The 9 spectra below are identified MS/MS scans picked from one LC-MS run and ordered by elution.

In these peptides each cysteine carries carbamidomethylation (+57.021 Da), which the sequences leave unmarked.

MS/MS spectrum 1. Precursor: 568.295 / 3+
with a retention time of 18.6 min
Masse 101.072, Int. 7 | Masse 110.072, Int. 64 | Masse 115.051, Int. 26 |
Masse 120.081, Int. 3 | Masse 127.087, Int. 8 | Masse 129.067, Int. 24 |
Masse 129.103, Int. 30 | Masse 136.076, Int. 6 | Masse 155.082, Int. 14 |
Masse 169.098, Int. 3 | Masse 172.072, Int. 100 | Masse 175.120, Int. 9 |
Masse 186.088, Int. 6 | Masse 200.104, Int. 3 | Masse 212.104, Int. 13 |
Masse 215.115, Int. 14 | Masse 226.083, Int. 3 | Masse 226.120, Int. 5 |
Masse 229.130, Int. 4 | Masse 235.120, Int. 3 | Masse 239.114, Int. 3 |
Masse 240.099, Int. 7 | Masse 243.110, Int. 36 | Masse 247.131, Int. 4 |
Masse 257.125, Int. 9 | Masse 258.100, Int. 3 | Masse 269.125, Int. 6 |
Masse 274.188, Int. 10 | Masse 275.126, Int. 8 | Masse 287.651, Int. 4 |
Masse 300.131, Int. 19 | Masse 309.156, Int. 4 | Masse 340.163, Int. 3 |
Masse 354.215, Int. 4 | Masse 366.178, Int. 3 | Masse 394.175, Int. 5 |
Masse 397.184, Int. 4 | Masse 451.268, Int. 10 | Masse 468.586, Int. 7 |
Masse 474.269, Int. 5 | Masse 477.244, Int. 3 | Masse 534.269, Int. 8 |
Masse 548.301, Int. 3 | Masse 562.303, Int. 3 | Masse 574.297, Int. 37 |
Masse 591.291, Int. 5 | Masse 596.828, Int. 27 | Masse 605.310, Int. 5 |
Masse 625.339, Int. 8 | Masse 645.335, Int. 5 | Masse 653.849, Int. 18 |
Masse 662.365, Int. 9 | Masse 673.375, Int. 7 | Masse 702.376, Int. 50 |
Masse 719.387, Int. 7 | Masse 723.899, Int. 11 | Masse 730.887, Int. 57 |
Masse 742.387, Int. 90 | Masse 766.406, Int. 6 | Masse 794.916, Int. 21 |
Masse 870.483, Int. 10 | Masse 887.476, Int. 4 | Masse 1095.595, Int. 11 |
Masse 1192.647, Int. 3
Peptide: (+43.01)-AGAGPGGPPQKPAPSSQR
Conf.: almost certain
Backbone bonds with an ion: 14 of 17; Organism: Homo sapiens
Peak assignments: imm(Q) at 101.072 | b(1) at 115.051 | internal GP-CO at 127.087 | internal GA at 129.067 | internal GP at 155.082 | internal PA at 169.098 | b(2) at 172.072 | y(1) at 175.120 | internal GAG at 186.088 | internal GPG at 212.104 | a(3) at 215.115 | internal PQ at 226.120 | b(3) at 243.110 | internal GPGG at 269.125 | y(5)++ at 287.651 | b(4) at 300.131 | internal PGGP at 309.156 | internal PQK at 354.215 | b(5) at 397.184 | internal PPQK at 451.268 | y(4) at 477.244 | internal PGGPPQ at 534.269 | y(10)++ at 548.301 | y(5) at 574.297 | y(11)++ at 596.828 | b(14)-NH3++ at 605.310 | y(12)++ at 625.339 | y(6) at 645.335 | y(13)++ at 653.849 | y(14)++ at 702.376 | y(15)++ at 730.887 | y(7) at 742.387 | y(16)++ at 766.406 | y(17)++ at 794.916 | y(8) at 870.483 | y(10) at 1095.595 | y(11) at 1192.647

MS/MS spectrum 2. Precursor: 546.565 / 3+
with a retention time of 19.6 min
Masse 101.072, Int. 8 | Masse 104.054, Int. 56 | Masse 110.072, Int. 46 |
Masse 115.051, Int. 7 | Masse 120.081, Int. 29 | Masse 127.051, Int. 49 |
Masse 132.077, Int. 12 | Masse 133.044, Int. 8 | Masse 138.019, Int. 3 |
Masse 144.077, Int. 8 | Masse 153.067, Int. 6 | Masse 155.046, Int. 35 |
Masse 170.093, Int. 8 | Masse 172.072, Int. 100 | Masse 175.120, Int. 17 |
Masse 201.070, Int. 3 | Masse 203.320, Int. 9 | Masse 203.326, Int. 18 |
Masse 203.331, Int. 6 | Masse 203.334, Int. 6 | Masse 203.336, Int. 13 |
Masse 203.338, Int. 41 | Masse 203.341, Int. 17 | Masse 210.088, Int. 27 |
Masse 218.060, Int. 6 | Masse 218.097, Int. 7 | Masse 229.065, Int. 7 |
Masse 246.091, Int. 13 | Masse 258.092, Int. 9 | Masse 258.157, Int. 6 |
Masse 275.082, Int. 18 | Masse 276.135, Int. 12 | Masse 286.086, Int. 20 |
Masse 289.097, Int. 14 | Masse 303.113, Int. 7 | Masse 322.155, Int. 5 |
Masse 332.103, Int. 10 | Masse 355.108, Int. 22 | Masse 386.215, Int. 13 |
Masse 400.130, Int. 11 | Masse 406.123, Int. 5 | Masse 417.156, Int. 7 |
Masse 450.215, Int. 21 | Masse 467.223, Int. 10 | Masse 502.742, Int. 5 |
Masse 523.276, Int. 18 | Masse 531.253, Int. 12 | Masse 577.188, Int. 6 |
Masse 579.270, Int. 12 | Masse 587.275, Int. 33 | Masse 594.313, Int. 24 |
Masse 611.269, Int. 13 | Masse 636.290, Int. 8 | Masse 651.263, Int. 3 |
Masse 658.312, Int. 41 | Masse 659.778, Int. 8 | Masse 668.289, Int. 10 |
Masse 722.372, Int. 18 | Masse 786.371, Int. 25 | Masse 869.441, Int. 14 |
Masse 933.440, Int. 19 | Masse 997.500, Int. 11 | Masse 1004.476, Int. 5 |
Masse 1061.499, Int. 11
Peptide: GNMNCGAFQAHQM(+15.99)R
Conf.: almost certain
Backbone bonds with an ion: 12 of 13; Organism: Homo sapiens
Peak assignments: imm(Q) at 101.072 | imm(M) at 104.054 | imm(H) at 110.072 | imm(F) at 120.081 | imm(C(cam)) at 133.044 | a(2) at 144.077 | y(2)-NH3++ at 153.067 | b(2)-NH3 at 155.046 | b(2) at 172.072 | y(1) at 175.120 | internal CG at 218.060 | internal NM-CO at 218.097 | internal NM at 246.091 | y(2)-CH4SO at 258.157 | internal NC at 275.082 | internal FQ at 276.135 | b(3)-NH3 at 286.086 | internal CGA at 289.097 | b(3) at 303.113 | y(2) at 322.155 | internal NCG at 332.103 | y(3)-CH4SO at 386.215 | b(4)-NH3 at 400.130 | internal MNC at 406.123 | b(4) at 417.156 | y(3) at 450.215 | y(7)++ at 467.223 | y(8)++ at 502.742 | y(4)-CH4SO at 523.276 | y(9)++ at 531.253 | b(5) at 577.188 | y(10)-CH4SO++ at 579.270 | y(4) at 587.275 | y(5)-CH4SO at 594.313 | y(10)++ at 611.269 | y(11)-CH4SO++ at 636.290 | y(5) at 658.312 | y(11)-NH3++ at 659.778 | y(11)++ at 668.289 | y(6)-CH4SO at 722.372 | y(6) at 786.371 | y(7)-CH4SO at 869.441 | y(7) at 933.440 | y(9)-CH4SO at 997.500 | y(8) at 1004.476 | y(9) at 1061.499

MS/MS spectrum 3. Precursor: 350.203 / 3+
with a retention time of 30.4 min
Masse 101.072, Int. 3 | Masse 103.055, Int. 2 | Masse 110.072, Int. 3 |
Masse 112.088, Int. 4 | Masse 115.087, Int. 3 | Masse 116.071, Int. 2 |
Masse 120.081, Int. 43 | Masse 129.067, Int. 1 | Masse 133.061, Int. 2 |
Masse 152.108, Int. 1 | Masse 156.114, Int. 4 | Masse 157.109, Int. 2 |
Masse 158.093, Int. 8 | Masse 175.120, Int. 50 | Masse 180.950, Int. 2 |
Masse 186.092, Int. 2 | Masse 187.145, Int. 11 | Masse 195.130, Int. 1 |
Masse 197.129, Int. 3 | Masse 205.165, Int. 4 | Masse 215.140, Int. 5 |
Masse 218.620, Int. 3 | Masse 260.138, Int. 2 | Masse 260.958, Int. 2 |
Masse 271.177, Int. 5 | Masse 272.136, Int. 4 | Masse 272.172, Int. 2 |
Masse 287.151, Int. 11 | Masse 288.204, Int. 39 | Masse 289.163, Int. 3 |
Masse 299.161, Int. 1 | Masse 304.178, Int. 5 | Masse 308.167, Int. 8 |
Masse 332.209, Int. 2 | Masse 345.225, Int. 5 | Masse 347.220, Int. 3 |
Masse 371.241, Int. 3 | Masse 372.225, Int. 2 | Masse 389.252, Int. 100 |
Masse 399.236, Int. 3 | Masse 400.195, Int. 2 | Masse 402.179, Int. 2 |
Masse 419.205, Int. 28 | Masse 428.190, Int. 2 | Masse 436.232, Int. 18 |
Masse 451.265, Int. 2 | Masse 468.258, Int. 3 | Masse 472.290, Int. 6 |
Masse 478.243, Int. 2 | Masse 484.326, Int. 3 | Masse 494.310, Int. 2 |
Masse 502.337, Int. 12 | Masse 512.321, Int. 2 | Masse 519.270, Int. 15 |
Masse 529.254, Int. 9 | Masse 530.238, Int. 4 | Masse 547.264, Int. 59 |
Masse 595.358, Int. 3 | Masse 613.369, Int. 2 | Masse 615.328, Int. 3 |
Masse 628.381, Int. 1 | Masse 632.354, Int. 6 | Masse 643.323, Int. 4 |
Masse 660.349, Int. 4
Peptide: FRDQLTLR
Conf.: almost certain
Backbone bonds with an ion: 7 of 7; Organism: Homo sapiens
Peak assignments: imm(Q) at 101.072 | imm(R-NH3) at 112.088 | imm(F) at 120.081 | y(1)-H2O at 157.109 | y(1)-NH3 at 158.093 | y(1) at 175.120 | internal LT-CO at 187.145 | y(3)++ at 195.130 | internal LT-H2O at 197.129 | internal LT at 215.140 | y(2)-NH3 at 271.177 | internal RD at 272.136 | b(2)-NH3 at 287.151 | y(2) at 288.204 | b(2) at 304.178 | y(3)-H2O at 371.241 | y(3)-NH3 at 372.225 | y(3) at 389.252 | internal RDQ at 400.195 | b(3)-NH3 at 402.179 | b(3) at 419.205 | y(7)++ at 451.265 | y(4)-H2O at 484.326 | y(4) at 502.337 | a(4) at 519.270 | b(4)-H2O at 529.254 | b(4)-NH3 at 530.238 | b(4) at 547.264 | y(5)-NH3 at 613.369 | a(5) at 632.354 | b(5)-NH3 at 643.323 | b(5) at 660.349

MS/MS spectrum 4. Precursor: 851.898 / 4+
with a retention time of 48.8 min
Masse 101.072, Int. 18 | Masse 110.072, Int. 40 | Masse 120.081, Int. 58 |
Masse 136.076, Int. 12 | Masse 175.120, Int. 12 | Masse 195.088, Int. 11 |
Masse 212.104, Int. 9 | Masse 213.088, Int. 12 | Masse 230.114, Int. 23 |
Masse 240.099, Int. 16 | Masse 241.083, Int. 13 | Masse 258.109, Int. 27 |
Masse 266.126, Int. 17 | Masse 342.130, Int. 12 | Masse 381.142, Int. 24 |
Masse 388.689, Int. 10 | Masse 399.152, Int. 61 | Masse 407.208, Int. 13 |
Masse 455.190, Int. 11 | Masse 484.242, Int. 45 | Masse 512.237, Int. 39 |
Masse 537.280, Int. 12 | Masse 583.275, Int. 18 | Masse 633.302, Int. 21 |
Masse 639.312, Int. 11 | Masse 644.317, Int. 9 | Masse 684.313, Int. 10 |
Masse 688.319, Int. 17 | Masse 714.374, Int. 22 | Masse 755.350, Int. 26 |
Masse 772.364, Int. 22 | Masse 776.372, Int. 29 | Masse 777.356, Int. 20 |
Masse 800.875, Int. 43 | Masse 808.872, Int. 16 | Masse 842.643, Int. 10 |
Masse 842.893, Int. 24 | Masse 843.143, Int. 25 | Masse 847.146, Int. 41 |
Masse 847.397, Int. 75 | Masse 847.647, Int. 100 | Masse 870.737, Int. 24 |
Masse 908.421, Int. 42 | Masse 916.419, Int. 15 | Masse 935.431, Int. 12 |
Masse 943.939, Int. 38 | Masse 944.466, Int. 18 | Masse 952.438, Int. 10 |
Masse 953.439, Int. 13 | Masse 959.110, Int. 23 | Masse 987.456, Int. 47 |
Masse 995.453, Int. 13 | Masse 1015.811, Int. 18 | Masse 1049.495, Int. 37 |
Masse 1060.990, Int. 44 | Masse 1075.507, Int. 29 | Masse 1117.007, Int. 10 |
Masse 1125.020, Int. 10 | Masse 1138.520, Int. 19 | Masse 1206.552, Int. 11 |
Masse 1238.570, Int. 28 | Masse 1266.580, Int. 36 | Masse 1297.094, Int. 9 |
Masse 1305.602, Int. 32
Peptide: QETGIAGHPTYQFSANTGPAHYMTEGHLTMR as its M+1 isotope
Conf.: highly likely
Backbone bonds with an ion: 21 of 30; Organism: Homo sapiens
Peak assignments: a(1) at 101.072 | imm(H) at 110.072 | imm(F) at 120.081 | imm(Y) at 136.076 | y(1) at 175.120 | internal GH at 195.088 | a(2) at 230.114 | b(2)-H2O at 240.099 | b(2)-NH3 at 241.083 | b(2) at 258.109 | internal AGH at 266.126 | b(3)-NH3 at 342.130 | b(8)-H2O++ at 388.689 | b(4)-NH3 at 399.152 | y(3) at 407.208 | b(5)-NH3 at 512.237 | b(6)-NH3 at 583.275 | b(12)-H2O++ at 633.302 | b(7)-H2O at 639.312 | y(11)++ at 688.319 | y(6) at 714.374 | y(13)++ at 772.364 | b(8)-H2O at 776.372 | b(8)-NH3 at 777.356 | y(14)++ at 800.875 | b(16)-H2O++ at 842.893 | precursor-H2O++++ at 847.146 | precursor-NH3++++ at 847.397 | precursor-NH3++++ isotope at 847.647 | y(23)+++ at 870.737 | y(16)++ at 908.421 | b(26)+++ at 916.419 | y(25)+++ at 935.431 | y(17)++ at 943.939 | y(8) at 944.466 | y(26)+++ at 959.110 | y(18)++ at 987.456 | y(28)+++ at 1015.811 | y(29)+++ at 1049.495 | y(19)++ at 1060.990 | y(9) at 1075.507 | y(20)++ at 1125.020 | b(11)-NH3 at 1138.520 | y(21)++ at 1206.552 | y(10) at 1238.570 | b(12)-NH3 at 1266.580 | y(23)-NH3++ at 1297.094 | y(23)++ at 1305.602

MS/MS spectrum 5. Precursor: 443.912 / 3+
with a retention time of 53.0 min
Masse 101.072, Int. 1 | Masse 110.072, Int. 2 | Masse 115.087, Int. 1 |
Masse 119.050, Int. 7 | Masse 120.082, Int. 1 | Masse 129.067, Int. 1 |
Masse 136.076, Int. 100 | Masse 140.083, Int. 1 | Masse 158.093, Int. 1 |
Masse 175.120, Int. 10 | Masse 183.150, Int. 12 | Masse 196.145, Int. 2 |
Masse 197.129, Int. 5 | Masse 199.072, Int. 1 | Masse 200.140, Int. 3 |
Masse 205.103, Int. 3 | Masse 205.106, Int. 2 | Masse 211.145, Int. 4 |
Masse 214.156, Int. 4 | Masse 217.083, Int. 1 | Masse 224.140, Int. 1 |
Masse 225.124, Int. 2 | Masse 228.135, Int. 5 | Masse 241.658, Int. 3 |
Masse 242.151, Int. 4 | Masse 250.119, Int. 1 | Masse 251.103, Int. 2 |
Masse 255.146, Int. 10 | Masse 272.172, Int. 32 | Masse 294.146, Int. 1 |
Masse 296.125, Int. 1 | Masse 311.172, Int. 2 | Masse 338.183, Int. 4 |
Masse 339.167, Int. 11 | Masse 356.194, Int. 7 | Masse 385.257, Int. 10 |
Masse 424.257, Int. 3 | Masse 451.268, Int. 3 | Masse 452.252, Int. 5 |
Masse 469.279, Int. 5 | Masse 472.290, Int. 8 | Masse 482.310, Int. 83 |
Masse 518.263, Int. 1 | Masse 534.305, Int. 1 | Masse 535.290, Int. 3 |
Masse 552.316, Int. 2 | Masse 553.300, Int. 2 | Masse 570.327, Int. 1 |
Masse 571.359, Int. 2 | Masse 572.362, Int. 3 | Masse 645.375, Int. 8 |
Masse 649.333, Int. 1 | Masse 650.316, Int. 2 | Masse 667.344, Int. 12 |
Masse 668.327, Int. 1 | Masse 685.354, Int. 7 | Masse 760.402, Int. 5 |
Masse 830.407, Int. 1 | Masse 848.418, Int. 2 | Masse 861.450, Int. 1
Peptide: QINLTDYPIPR
Conf.: almost certain
Backbone bonds with an ion: 9 of 10; Organism: Homo sapiens
Peak assignments: a(1) at 101.072 | imm(Y) at 136.076 | y(1)-NH3 at 158.093 | y(1) at 175.120 | internal PI-CO at 183.150 | internal TD-H2O at 199.072 | internal IN-CO at 200.140 | internal PI at 211.145 | a(2) at 214.156 | internal TD at 217.083 | b(2)-H2O at 224.140 | b(2)-NH3 at 225.124 | internal IN at 228.135 | y(4)++ at 241.658 | b(2) at 242.151 | y(2)-NH3 at 255.146 | y(2) at 272.172 | b(3)-H2O at 338.183 | b(3)-NH3 at 339.167 | b(3) at 356.194 | y(3) at 385.257 | b(4)-H2O at 451.268 | b(4)-NH3 at 452.252 | b(4) at 469.279 | y(4) at 482.310 | b(5)-H2O at 552.316 | b(5)-NH3 at 553.300 | b(5) at 570.327 | y(5) at 645.375 | b(6)-H2O at 667.344 | b(6)-NH3 at 668.327 | b(6) at 685.354 | y(6) at 760.402 | b(7)-H2O at 830.407 | b(7) at 848.418 | y(7) at 861.450

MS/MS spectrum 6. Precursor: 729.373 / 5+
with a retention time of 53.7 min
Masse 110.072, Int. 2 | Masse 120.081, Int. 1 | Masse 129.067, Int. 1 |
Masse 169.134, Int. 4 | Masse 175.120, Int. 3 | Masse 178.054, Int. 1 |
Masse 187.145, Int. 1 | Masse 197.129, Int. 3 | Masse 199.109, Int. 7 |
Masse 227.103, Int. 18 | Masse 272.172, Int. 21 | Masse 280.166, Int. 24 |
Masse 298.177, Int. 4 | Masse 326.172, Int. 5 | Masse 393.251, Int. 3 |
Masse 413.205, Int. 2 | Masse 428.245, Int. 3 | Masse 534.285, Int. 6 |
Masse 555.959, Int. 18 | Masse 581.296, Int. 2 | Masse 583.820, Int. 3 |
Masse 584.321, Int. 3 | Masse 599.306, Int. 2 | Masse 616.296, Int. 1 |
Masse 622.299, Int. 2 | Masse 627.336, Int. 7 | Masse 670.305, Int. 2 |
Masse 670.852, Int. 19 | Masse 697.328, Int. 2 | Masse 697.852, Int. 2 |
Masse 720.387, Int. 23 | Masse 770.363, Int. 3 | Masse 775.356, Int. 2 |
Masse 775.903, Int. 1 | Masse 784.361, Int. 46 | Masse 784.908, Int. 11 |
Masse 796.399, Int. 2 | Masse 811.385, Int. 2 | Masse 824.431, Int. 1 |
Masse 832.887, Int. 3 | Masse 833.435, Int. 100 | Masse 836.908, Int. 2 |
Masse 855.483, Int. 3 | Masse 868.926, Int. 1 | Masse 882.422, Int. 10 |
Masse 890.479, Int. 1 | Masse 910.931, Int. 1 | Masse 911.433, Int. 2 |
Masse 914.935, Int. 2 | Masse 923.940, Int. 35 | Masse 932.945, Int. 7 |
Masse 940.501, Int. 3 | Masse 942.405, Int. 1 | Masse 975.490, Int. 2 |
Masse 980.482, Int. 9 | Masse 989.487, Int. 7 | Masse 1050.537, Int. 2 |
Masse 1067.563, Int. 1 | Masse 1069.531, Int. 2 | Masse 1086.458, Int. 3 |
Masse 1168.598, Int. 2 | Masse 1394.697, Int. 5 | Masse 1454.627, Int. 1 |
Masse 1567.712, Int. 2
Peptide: SSPCVHHHGSPGVDLPVTIPEVSSVPDQIRGEPR
Conf.: almost certain
Backbone bonds with an ion: 18 of 33; Organism: Homo sapiens
Peak assignments: imm(H) at 110.072 | internal PV-CO at 169.134 | y(1) at 175.120 | internal PV at 197.129 | internal PE-CO at 199.109 | internal PE at 227.103 | y(2) at 272.172 | internal PVT-H2O at 280.166 | internal PVT at 298.177 | internal DLP at 326.172 | internal PEVS at 413.205 | y(7)++ at 428.245 | y(9)++ at 534.285 | y(15)+++ at 555.959 | y(10)++ at 583.820 | y(10)++ isotope at 584.321 | internal PEVSSV at 599.306 | b(18)+++ at 622.299 | y(11)++ at 627.336 | b(13)++ at 670.305 | y(12)++ at 670.852 | y(13)++ at 720.387 | b(15)-H2O++ at 775.356 | y(14)-H2O++ at 775.903 | b(15)++ at 784.361 | y(14)++ at 784.908 | y(15)-H2O++ at 824.431 | b(16)++ at 832.887 | y(15)++ at 833.435 | y(7) at 855.483 | b(17)++ at 882.422 | b(18)-H2O++ at 923.940 | b(18)++ at 932.945 | y(17)++ at 940.501 | b(8) at 942.405 | b(19)-H2O++ at 980.482 | b(19)++ at 989.487 | y(9)-NH3 at 1050.537 | y(9) at 1067.563 | b(10) at 1086.458 | b(14) at 1454.627 | b(15) at 1567.712

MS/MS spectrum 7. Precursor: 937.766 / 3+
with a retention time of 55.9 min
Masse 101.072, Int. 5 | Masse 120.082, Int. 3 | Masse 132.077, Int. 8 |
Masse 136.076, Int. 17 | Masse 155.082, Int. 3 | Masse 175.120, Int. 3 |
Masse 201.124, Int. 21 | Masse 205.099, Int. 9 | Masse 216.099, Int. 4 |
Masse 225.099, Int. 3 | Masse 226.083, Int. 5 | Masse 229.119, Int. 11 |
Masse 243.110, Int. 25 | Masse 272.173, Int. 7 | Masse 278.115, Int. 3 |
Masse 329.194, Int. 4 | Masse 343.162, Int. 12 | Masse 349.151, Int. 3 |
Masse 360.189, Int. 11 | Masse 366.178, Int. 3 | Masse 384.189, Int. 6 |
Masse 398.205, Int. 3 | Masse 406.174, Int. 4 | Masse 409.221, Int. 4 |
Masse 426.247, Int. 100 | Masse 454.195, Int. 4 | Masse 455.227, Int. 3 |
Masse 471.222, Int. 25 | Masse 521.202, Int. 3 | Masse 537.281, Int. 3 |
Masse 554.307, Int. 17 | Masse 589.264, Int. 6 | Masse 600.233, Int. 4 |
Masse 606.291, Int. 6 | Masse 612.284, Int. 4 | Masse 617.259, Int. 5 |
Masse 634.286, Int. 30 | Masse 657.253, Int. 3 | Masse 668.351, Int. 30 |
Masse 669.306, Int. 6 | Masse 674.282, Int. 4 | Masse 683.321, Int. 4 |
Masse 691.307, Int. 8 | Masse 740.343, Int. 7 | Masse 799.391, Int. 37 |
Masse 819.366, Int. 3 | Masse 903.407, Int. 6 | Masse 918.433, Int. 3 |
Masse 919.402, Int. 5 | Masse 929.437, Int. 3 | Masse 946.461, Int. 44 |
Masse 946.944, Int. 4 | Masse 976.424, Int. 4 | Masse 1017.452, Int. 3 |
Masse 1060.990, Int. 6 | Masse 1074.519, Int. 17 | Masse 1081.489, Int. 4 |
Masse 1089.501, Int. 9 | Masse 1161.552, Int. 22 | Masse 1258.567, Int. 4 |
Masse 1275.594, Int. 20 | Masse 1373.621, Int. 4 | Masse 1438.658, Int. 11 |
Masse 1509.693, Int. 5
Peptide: DINQYGPMGPTQAYNSQFMNQPGPR
Conf.: almost certain
Backbone bonds with an ion: 20 of 24; Organism: Homo sapiens
Peak assignments: imm(Q) at 101.072 | imm(F) at 120.082 | imm(Y) at 136.076 | internal GP at 155.082 | y(1) at 175.120 | a(2) at 201.124 | internal SQ at 216.099 | b(2) at 229.119 | internal NQ at 243.110 | y(2) at 272.173 | internal YN at 278.115 | y(3) at 329.194 | b(3) at 343.162 | internal QYG at 349.151 | internal GPTQ at 384.189 | internal PTQA at 398.205 | internal NQY at 406.174 | y(4)-NH3 at 409.221 | y(4) at 426.247 | b(4)-NH3 at 454.195 | b(4) at 471.222 | y(5)-NH3 at 537.281 | y(5) at 554.307 | a(5) at 606.291 | internal PMGPTQ at 612.284 | b(5)-NH3 at 617.259 | b(5) at 634.286 | y(6) at 668.351 | b(6)-NH3 at 674.282 | b(6) at 691.307 | y(7) at 799.391 | y(16)++ at 918.433 | b(8) at 919.402 | y(8)-NH3 at 929.437 | y(8) at 946.461 | y(17)++ at 946.944 | b(9) at 976.424 | y(19)++ at 1060.990 | y(9) at 1074.519 | y(20)++ at 1089.501 | y(10) at 1161.552 | y(11)-NH3 at 1258.567 | y(11) at 1275.594 | b(13) at 1373.621 | y(12) at 1438.658 | y(13) at 1509.693

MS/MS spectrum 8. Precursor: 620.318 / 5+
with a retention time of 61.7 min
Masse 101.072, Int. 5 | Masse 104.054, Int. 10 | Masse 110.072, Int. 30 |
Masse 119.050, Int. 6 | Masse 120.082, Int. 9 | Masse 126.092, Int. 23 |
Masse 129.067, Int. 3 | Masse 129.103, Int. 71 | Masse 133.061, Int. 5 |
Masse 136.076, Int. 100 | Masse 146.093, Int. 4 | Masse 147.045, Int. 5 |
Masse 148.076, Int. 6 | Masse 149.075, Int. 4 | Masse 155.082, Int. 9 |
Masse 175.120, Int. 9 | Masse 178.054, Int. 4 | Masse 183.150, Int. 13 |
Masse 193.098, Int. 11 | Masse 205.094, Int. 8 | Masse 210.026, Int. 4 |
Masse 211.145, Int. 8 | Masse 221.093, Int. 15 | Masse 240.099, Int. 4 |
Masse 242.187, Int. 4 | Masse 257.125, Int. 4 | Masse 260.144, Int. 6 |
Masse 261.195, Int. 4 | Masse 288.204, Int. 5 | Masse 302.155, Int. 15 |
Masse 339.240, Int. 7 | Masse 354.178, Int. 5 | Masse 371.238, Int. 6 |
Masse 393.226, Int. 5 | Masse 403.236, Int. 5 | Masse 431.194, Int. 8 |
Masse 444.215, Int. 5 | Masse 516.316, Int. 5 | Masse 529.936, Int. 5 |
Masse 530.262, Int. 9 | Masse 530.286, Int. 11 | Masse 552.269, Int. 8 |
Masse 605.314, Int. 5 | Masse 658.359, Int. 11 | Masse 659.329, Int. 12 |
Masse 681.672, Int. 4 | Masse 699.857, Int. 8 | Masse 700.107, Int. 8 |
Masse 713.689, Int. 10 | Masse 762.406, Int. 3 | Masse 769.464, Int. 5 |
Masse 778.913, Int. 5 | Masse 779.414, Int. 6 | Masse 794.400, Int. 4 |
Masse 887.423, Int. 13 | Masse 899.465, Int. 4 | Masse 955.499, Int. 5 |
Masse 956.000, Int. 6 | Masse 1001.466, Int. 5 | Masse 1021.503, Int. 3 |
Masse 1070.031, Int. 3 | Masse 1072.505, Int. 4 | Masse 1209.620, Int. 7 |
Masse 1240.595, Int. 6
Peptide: (+42.01)-MKPGFEVKPPELDPLHPAANPMEHFAR
Conf.: highly likely
Backbone bonds with an ion: 12 of 26; Organism: Homo sapiens
Peak assignments: imm(M) at 104.054 | imm(H) at 110.072 | imm(F) at 120.082 | y(1) at 175.120 | internal AAN at 257.125 | b(2) at 302.155 | internal PAAN at 354.178 | y(3) at 393.226 | internal PGFE at 431.194 | y(7)++ at 444.215 | y(14)+++ at 529.936 | internal PGFEV at 530.262 | y(4) at 530.286 | internal PPELD at 552.269 | internal PGFEVK at 658.359 | y(5) at 659.329 | y(19)+++ at 713.689 | y(14)++ at 794.400 | y(7) at 887.423 | y(8) at 1001.466 | y(18)++ at 1021.503 | y(19)++ at 1070.031 | y(9) at 1072.505 | y(11) at 1240.595

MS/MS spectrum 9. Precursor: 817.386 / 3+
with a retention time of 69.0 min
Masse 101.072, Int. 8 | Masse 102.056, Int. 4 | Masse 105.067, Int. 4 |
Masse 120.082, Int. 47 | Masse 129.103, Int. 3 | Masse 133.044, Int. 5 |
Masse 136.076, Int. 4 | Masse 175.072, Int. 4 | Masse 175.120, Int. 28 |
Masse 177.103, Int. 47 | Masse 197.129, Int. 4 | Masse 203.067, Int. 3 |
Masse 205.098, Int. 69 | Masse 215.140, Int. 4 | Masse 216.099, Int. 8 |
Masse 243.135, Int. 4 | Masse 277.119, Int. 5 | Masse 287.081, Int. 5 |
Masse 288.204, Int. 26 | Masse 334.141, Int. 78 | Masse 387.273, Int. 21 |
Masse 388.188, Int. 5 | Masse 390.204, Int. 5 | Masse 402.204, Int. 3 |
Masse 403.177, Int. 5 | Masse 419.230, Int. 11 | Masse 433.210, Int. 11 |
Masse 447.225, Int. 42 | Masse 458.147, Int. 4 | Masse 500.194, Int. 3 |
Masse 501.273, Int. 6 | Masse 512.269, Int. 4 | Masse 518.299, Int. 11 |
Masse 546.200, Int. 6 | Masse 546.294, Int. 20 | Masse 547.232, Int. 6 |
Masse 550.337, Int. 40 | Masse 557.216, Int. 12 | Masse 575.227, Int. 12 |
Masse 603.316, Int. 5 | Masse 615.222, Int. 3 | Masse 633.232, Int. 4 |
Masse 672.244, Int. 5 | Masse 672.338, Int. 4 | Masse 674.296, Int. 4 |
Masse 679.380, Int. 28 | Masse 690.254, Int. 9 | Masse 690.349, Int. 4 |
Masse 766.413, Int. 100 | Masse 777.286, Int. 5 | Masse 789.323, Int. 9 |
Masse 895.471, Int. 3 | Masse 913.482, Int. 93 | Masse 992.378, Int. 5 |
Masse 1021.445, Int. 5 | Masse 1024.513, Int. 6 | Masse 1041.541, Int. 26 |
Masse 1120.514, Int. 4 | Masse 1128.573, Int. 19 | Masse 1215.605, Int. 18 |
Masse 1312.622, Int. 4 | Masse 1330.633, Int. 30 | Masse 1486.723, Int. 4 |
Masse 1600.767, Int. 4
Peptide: GFEIVGSCGGGVDSSQFSEYVLR
Conf.: almost certain
Backbone bonds with an ion: 20 of 22; Organism: Homo sapiens
Peak assignments: imm(Q) at 101.072 | imm(E) at 102.056 | imm(F) at 120.082 | imm(C(cam)) at 133.044 | imm(Y) at 136.076 | internal SS at 175.072 | y(1) at 175.120 | a(2) at 177.103 | internal DS at 203.067 | b(2) at 205.098 | internal EI-CO at 215.140 | internal SQ at 216.099 | internal EI at 243.135 | internal FE at 277.119 | y(2) at 288.204 | b(3) at 334.141 | y(3) at 387.273 | internal FEI at 390.204 | a(4) at 419.230 | b(4) at 447.225 | y(8)-H2O++ at 512.269 | a(5) at 518.299 | b(5) at 546.294 | y(4) at 550.337 | b(6) at 603.316 | b(7)-H2O at 672.338 | y(5) at 679.380 | b(7) at 690.349 | y(6) at 766.413 | y(7)-H2O at 895.471 | y(7) at 913.482 | b(11) at 1021.445 | y(8)-NH3 at 1024.513 | y(8) at 1041.541 | b(12) at 1120.514 | y(9) at 1128.573 | y(10) at 1215.605 | y(11)-H2O at 1312.622 | y(11) at 1330.633 | y(13) at 1486.723 | y(15) at 1600.767

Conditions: Sample: Homo sapiens. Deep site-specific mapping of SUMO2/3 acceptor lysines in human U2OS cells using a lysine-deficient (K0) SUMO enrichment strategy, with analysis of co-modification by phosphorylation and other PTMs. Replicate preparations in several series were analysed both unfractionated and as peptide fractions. Experimental condition: strain: U2OS; material: cells; method: Q Exactive HF; fraction: F2. Proteins were proteolysed with trypsin. MS/MS fragmentation: HCD.